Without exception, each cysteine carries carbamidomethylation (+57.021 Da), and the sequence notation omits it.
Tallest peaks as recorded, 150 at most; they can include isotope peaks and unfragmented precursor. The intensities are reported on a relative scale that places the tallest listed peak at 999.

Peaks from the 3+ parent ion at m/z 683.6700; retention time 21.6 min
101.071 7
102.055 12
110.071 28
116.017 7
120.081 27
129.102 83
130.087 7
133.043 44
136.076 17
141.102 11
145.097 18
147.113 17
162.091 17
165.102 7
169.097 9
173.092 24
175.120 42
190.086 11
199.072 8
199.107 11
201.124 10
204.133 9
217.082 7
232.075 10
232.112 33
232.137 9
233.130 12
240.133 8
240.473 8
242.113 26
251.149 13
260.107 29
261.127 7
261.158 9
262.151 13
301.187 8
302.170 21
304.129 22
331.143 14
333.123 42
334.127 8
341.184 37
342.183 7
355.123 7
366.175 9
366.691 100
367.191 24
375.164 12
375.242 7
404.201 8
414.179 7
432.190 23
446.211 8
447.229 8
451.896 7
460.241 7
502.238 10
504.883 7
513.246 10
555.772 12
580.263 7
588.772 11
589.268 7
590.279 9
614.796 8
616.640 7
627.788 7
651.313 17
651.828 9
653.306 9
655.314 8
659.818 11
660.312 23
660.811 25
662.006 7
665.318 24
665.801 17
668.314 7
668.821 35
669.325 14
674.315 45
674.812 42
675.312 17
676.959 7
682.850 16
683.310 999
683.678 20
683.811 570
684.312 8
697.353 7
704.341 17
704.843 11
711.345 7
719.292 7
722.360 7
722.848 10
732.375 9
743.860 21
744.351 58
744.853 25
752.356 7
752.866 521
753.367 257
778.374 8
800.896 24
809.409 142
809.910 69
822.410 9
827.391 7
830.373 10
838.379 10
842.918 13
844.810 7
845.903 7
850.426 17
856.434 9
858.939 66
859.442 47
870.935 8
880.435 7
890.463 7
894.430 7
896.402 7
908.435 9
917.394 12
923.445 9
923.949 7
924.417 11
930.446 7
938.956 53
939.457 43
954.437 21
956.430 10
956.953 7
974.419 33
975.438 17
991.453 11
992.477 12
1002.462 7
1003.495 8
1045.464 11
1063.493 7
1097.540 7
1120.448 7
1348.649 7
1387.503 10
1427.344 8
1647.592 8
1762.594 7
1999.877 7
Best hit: TACVLPAPERPSQENHSR (prob. 0.99)
Chemical formula: C84H137N29O29S; Error: +1.2 ppm; Share of listed intensity explained: 39%; Bonds covered: 10 of 17; Measured neutral mass: 2047.988 Da
Annotated peaks: 175.120: y1 | 262.151: y2 | 954.437: y8 | 555.772: y9^2 | 668.821: y11^2 | 704.341: y12^2 | 752.866: y13^2 | 809.409: y14^2 | 858.939: y15^2 | 938.956: y16^2 | 173.092: b2 | 333.123: b3 | 432.190: b4 | 894.430: b16^2 | 659.818: y11-18^2 | 660.312: y11-17^2 | 743.860: y13-18^2 | 744.351: y13-17^2 | 800.896: y14-17^2 | 850.426: y15-17^2 | 930.446: y16-17^2 | 414.179: b4-18 | 145.097: a2 | 141.102: internal-PA-28 | 169.097: internal-PA | 232.075: internal-AC | 232.112: internal-CV-28 | 260.107: internal-CV | 331.143: internal-ACV | 101.071: imm. Q | 102.055: imm. E | 110.071: imm. H | 133.043: imm. C(cam) | 334.127: b3 M+1 | 660.811: y11-17^2 M+1 | 669.325: y11^2 M+1 | 704.843: y12^2 M+1 | 744.853: y13-17^2 M+1 | 753.367: y13^2 M+1 | 809.910: y14^2 M+1 | 859.442: y15^2 M+1 | 939.457: y16^2 M+1

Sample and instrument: Conditions of this sample: run type: standard. Frag. method: HCD. Material: synthetic peptides.